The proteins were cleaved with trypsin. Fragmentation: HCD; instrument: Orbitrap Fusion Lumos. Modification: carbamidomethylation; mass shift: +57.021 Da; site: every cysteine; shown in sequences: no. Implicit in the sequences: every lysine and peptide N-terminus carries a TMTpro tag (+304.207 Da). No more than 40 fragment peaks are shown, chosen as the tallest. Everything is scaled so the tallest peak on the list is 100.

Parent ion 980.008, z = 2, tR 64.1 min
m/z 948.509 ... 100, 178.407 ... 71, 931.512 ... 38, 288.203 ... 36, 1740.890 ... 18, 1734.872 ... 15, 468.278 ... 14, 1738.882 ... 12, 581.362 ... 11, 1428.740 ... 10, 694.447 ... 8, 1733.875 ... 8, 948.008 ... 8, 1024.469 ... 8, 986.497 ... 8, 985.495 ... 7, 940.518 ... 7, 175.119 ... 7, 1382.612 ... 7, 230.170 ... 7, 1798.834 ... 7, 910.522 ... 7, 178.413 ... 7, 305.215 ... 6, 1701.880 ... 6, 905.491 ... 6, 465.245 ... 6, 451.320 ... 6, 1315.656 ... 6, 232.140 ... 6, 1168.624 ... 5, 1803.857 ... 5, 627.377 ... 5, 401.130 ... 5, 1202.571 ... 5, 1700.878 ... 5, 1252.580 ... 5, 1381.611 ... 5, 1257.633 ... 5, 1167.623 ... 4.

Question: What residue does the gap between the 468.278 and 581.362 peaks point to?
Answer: For a gap of 113.084, the match is leucine or isoleucine (L/I), with residue mass 113.084.

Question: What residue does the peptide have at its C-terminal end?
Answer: R, arginine.

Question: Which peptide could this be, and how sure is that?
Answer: YLLTDEQIM[Oxidation]EDLR
Confidence: confident, 99%
Runners-up: n/a

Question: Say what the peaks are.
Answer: {"288.20": "y2", "468.28": "b1", "581.36": "b2", "694.45": "b3", "948.01": "parent-CH4SO++", "986.50": "y8-CH4SO 13C", "985.50": "y8-CH4SO", "175.12": "y1", "910.52": "b5", "305.22": "tag ion", "1168.62": "b7 13C", "1167.62": "b7"}

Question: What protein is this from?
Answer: Sin3 histone deacetylase corepressor complex component SDS3 (SUDS3, Q9H7L9), residues 209 to 221.